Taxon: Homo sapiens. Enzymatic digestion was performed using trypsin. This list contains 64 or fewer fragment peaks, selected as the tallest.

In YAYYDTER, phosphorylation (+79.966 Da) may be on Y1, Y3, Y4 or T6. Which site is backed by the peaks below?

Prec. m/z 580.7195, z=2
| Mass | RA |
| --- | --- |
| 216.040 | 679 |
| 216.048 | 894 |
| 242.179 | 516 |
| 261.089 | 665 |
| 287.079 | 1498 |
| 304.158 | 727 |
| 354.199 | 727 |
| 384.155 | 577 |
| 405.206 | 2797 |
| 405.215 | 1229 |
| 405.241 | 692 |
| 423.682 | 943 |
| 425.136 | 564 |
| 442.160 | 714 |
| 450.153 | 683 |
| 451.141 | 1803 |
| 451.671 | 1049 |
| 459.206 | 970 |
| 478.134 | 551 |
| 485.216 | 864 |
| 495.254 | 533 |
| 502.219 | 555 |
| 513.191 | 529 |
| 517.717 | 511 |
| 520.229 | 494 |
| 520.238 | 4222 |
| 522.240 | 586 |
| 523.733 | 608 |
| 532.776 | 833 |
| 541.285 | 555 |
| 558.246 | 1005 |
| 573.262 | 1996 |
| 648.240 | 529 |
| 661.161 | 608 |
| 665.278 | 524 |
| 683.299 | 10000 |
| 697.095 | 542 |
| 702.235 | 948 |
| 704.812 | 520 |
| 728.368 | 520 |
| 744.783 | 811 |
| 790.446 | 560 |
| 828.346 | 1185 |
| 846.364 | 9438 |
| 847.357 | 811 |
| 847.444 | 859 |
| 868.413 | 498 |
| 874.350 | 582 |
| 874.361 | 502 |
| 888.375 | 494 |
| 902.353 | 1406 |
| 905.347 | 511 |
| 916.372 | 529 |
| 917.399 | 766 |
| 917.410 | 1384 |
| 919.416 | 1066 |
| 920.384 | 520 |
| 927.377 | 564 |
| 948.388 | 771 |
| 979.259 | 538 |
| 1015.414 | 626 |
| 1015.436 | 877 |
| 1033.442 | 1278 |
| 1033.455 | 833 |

Compatible with y6++ at 423.682, y7++ at 459.206 and y6 at 846.364: Y1. Not compatible: Y3. Judged by y7++ at 459.206, y5 at 683.299 and y6 at 846.364, the fit is to Y1 and not to Y4. Y1, not T6, is consistent with y4 at 520.238, y5 at 683.299 and y6 at 846.364. Position of the modification: Y1. Written out: Y[+79.9663]AYYDTER.

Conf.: 0.99
Ion assignments: 304.158 [y2]; 405.206 [y3]; 520.238 [y4]; 683.299 [y5]; 846.364 [y6]; 423.682 [y6++]; 917.399 [y7]; 459.206 [y7++]; 478.134 [b3]; 502.219 [y4-H2O]; 665.278 [y5-H2O]; 828.346 [y6-H2O]; 216.040 [a1]; 287.079 [a2]; 442.160 [internal-YYD]